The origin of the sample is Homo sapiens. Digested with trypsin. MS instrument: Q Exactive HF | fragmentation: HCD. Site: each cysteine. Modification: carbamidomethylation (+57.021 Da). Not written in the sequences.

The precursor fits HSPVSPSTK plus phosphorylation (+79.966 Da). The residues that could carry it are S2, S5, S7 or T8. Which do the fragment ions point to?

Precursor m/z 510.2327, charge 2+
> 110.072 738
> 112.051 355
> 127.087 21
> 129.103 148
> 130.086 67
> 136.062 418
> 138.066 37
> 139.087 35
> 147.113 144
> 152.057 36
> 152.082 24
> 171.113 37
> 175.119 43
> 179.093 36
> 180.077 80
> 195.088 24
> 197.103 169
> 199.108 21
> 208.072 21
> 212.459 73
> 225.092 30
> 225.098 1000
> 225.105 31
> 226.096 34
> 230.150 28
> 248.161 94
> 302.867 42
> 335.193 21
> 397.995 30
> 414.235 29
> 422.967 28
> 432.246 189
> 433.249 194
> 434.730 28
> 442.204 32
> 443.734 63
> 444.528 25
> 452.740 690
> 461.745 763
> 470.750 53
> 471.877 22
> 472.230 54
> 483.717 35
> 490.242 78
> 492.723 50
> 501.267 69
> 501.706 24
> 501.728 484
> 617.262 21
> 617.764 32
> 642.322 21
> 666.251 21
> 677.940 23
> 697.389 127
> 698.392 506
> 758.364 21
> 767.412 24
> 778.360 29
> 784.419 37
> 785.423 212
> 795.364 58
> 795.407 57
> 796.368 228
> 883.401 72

Modification site S5, peptide HSPVS[Phospho]PSTK. The evidence from y_3 at 335.193 and y_4 at 432.246 fits S5 and not S7. Ion evidence (b_2 at 225.098 and y_7 at 795.364) fits S5, not S2. Checked against y_2 at 248.161, y_3 at 335.193 and y_4 at 432.246: S5 fits, no fit for T8.

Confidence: 99%
Fragment ions:
  110.072 imm H
  129.103 y_1-H2O
  130.086 y_1-NH3
  147.113 y_1
  197.103 a_2
  225.098 b_2
  230.150 y_2-H2O
  248.161 y_2
  335.193 y_3
  414.235 y_4-H2O
  432.246 y_4
  490.242 b_5-H3PO4
  501.267 y_5-H3PO4
  697.389 y_7-H3PO4
  784.419 y_8-H3PO4
  795.364 y_7